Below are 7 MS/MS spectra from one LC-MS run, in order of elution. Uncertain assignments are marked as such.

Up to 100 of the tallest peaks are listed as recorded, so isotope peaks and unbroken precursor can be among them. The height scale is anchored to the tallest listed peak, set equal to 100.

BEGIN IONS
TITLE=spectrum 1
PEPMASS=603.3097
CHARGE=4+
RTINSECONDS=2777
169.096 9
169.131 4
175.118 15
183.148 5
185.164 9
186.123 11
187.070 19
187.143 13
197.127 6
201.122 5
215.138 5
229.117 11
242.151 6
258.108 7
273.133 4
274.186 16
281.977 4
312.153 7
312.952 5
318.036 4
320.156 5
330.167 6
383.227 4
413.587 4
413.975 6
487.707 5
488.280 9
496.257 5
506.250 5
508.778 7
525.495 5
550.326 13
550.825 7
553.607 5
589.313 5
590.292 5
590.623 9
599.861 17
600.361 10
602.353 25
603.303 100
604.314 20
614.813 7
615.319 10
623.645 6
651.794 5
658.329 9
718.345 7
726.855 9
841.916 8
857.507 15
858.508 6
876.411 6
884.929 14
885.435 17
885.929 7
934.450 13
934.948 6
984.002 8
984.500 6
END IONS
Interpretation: IDTIVVSTQHSPDVTNREIER at M+1
Estimated probability: 80%
Close rivals: IDTIVVSTQ[Deamidated]HSPDVTNREIER, probability 10%
A deamidated peptide is hard to tell from a heavier isotope of the unmodified one.
Species: Nitrospira moscoviensis
Peak labels, taking the likeliest candidate: 885.44 = y15++ isotope, 175.12 = y1, 884.93 = y15++, 934.45 = y16++, 229.12 = b2, 615.32 = y10++ isotope, 590.62 = y15+++ isotope, 658.33 = y11++, 726.86 = y12++, 984.00 = y17++, 614.81 = y10++, 885.93 = y15++ 2nd isotope, 718.35 = y12-NH3++, 312.15 = b3-H2O, 508.78 = y8++, 934.95 = y16++ isotope, 984.50 = y17++ isotope, 330.17 = b3, 876.41 = y15-NH3++, 590.29 = y15+++, 201.12 = a2

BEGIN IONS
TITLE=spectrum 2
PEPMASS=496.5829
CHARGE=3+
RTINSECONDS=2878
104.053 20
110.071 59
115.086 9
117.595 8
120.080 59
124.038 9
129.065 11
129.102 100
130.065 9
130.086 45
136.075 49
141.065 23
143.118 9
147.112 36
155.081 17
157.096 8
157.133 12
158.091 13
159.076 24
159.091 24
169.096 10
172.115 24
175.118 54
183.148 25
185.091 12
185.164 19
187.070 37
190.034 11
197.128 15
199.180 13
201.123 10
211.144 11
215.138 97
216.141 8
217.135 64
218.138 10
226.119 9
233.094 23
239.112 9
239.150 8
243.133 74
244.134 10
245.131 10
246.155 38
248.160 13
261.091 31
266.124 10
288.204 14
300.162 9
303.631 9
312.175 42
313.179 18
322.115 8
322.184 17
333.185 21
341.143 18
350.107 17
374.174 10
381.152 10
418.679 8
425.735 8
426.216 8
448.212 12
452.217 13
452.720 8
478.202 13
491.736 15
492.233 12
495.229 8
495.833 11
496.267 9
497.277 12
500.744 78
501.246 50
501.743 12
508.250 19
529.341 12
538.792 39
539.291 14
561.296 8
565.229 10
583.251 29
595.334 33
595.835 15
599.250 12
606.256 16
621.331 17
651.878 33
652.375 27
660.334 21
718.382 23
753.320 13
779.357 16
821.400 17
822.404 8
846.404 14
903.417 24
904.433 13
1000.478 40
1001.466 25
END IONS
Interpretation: LEMIPGADHQFTK at M+1
Estimated probability: 99%
Monoisotopic mass: 1485.7286 Da; Bond coverage: 8 of 12; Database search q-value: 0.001; Species: Nitrospira moscoviensis
Peak labels: 129.10 = y1-H2O, 215.14 = a2, 500.74 = y9++, 243.13 = b2, 110.07 = immonium H, 120.08 = immonium F, 501.25 = y9++ isotope, 130.09 = y1-NH3, 1000.48 = y9, 147.11 = y1, 903.42 = y8, 660.33 = y5, 104.05 = immonium M, 341.14 = int. PGAD, 606.26 = int. PGADHQ, 491.74 = y9-H2O++, 846.40 = y7, 478.20 = int. PGADH, 248.16 = y2, 452.22 = y8++, 501.74 = y9++ 2nd isotope, 492.23 = y9-H2O++ isotope, 374.17 = b3, 381.15 = int. DHQ, 244.13 = b2 isotope, 226.12 = int. PGA, 216.14 = a2 isotope, 452.72 = y8++ isotope

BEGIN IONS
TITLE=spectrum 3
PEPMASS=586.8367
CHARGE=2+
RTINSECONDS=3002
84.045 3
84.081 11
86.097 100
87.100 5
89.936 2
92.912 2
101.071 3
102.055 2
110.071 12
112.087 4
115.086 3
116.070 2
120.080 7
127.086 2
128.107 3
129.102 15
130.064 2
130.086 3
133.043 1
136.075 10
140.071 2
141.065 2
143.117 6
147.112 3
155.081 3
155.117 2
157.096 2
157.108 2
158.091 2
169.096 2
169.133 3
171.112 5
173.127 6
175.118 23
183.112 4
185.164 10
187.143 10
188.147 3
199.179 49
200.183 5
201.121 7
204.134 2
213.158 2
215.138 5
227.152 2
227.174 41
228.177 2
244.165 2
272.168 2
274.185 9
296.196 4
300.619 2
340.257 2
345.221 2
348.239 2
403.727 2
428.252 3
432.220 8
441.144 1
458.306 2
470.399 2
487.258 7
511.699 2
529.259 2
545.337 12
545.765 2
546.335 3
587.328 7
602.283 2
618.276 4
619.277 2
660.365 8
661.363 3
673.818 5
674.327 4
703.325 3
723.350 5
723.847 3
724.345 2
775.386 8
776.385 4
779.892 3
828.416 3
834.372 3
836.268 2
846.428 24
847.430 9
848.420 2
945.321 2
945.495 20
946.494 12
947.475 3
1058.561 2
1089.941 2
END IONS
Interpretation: ILVADDSIAVR at M+1
Estimated probability: 99%
Monoisotopic mass: 1170.6608 Da; Bond coverage: 9 of 10; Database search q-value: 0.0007; Species: Nitrospira moscoviensis
Peak labels: 86.10 = immonium L/I, 199.18 = a2, 227.17 = b2, 846.43 = y8, 175.12 = y1, 945.50 = y9, 946.49 = y9 isotope, 545.34 = y5, 185.16 = int. LV-CO, 274.19 = y2, 847.43 = y8 isotope, 775.39 = y7, 660.37 = y6, 201.12 = int. SI, 173.13 = int. SI-CO, 143.12 = int. VA-CO, 87.10 = immonium L/I isotope, 171.11 = int. VA, 200.18 = a2 isotope, 183.11 = int. SI-H2O, 776.39 = y7 isotope, 112.09 = immonium R-NH3, 661.36 = y6 isotope, 828.42 = y8-H2O, 546.34 = y5 isotope, 458.31 = y4, 228.18 = b2 isotope, 157.11 = y1-H2O, 213.16 = int. LV, 158.09 = y1-NH3, 345.22 = y3

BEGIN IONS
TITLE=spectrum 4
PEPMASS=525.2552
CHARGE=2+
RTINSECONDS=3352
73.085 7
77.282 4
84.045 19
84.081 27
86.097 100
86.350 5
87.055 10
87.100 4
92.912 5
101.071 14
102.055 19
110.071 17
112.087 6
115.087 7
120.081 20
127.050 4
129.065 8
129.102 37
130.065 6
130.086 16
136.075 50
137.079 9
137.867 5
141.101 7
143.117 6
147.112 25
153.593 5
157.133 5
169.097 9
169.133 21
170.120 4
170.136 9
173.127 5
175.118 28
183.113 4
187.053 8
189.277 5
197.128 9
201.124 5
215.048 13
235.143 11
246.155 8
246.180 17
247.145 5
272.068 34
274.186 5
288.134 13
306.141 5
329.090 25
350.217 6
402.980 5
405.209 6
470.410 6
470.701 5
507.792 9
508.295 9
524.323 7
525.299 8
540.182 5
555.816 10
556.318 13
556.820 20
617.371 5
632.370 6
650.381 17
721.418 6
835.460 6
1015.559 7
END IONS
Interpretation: C[Pyro-carbamidomethyl]AGGAGTFVVK
Estimated probability: 75%
Close rivals: anything else, probability 25%
Peak labels: 129.10 = y1-H2O, 272.07 = b3, 84.08 = immonium K-NH3, 329.09 = b4, 147.11 = y1, 120.08 = immonium F, 650.38 = y6, 246.18 = y2, 130.09 = y1-NH3, 288.13 = int. GTF-H2O, 215.05 = b2, 187.05 = a2, 721.42 = y7, 405.21 = int. GTFV, 632.37 = y6-H2O, 835.46 = y9, 540.18 = b7-H2O, 306.14 = int. GTF

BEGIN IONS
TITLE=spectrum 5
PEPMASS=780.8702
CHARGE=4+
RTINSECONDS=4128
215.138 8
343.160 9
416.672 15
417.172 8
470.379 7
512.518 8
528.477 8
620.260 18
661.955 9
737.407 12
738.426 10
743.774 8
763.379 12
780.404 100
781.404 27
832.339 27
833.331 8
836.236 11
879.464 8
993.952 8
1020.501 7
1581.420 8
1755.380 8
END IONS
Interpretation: MDEPLVFKDPEGHHVSALLATPDNDTDR at M+1
Estimated probability: 60%
Close rivals: anything else, probability 40%
Peak labels: 832.34 = y7, 620.26 = y5, 416.67 = y7++, 763.38 = b21+++, 417.17 = y7++ isotope

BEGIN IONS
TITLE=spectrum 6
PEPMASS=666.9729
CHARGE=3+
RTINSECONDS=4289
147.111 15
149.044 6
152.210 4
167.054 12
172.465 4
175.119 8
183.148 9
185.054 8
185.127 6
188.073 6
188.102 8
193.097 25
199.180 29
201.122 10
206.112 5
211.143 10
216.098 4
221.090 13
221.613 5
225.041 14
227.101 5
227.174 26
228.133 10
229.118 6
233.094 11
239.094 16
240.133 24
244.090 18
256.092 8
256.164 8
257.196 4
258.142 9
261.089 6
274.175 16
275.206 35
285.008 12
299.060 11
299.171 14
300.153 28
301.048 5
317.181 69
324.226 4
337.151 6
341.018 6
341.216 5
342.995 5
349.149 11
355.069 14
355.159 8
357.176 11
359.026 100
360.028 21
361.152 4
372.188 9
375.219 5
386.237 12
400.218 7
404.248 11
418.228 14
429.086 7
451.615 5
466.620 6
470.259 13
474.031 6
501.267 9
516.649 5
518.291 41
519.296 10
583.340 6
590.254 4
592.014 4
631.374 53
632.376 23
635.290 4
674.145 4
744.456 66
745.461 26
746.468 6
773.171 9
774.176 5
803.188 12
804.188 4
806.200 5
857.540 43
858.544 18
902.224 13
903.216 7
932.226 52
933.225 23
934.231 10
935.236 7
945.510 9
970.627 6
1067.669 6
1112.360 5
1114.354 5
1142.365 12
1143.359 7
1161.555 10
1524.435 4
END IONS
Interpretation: MEC[Carbamidomethyl]SLEEPLILINEKK + an iron(III) ion in place of three protons (+52.911 Da) (site open)
Estimated probability: 90%
Species: Nitrospira moscoviensis
Peak labels: 744.46 = y6, 631.37 = y5, 932.23 = b7, 857.54 = y7, 518.29 = y4, 275.21 = y2, 745.46 = y6 isotope, 933.23 = b7 isotope, 632.38 = y5 isotope, 858.54 = y7 isotope, 147.11 = y1, 470.26 = int. LINE, 803.19 = b6, 1142.37 = b9, 386.24 = y3-H2O, 404.25 = y3, 357.18 = int. INE, 519.30 = y4 isotope, 934.23 = b7 2nd isotope, 501.27 = y4-NH3, 372.19 = int. NEK, 935.24 = b7 3rd isotope, 1143.36 = b9 isotope, 1067.67 = y9, 970.63 = y8, 474.03 = b3, 746.47 = y6 2nd isotope, 341.22 = int. LIN, 804.19 = b6 isotope, 361.15 = int. C[Carbamidomethyl]SL, 324.23 = int. PLI, 257.20 = y2-H2O, 674.15 = b5

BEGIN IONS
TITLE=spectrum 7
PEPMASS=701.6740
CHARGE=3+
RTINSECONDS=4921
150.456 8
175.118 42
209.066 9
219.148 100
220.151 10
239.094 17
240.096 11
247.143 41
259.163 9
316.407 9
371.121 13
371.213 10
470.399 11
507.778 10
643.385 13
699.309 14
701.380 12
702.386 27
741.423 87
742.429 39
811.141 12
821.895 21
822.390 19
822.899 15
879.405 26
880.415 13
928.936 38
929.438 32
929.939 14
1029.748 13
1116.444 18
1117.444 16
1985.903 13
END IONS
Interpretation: FVVN[Deamidated]GERWEEDPLNLER
Estimated probability: 80%
Close rivals: anything else, probability 20%
Peak labels: 219.15 = a2, 741.42 = y6, 175.12 = y1, 247.14 = b2, 742.43 = y6 isotope, 928.94 = y15++, 929.44 = y15++ isotope, 879.41 = y14++, 821.90 = y13++, 822.39 = y13++ isotope, 822.90 = y13++ 2nd isotope, 929.94 = y15++ 2nd isotope, 220.15 = a2 isotope, 371.21 = y6++

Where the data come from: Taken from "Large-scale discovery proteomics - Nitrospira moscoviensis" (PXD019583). This sample is of Nitrospira moscoviensis origin. The sample: run type: fraction series; strain: M-1; genome: NZ_CP011801.1; material: cells; medium: NOB mineral salts medium with nitrite; setting: membrane bioreactor, steady state; extract: soluble protein fraction, high pH reversed-phase fractionated; fraction: high pH fraction 4. The peptides come from proteins digested with trypsin. The instrument used was Q Exactive.